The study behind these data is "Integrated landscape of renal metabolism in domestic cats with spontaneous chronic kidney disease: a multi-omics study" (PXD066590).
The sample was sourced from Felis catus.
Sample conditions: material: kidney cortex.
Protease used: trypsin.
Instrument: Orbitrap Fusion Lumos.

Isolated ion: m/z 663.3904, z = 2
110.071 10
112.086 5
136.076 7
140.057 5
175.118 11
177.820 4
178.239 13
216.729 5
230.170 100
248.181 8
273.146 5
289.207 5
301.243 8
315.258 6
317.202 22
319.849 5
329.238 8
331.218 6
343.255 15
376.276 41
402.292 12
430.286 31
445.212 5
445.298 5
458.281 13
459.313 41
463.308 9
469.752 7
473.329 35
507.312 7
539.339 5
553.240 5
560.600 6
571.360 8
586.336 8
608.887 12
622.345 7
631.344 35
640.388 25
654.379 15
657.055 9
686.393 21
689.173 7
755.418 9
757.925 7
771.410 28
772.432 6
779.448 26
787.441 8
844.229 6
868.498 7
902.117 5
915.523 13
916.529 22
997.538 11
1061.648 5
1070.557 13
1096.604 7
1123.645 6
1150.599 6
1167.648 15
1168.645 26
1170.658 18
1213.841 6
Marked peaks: 376.276 -> y1, 539.339 -> y2, 640.388 -> y3, 755.418 -> y4, 868.498 -> y5, 997.538 -> y6, 329.238 -> b1, 458.281 -> b2, 571.360 -> b3, 686.393 -> b4, 787.441 -> b5, 301.243 -> a1, 430.286 -> a2, 654.379 -> precursor-H2O++, 136.076 -> immonium Y, 230.170 -> intact tag
Candidate peptides:
1. (tmt)-VELDTYK(tmt) [0.99]
PTMs: a TMT 6/10/11-plex tag on the N-terminus and a TMT 6/10/11-plex tag on K7
Molecular formula: C55[13C]8H102N10[15N]2O18
Precursor mass error: +1.4 ppm
Explained intensity: 37%
Bonds covered: 6 of 6
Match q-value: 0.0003
Source protein: RUN and FYVE domain containing 1 (RUFY1, A0ABI7ZLQ9)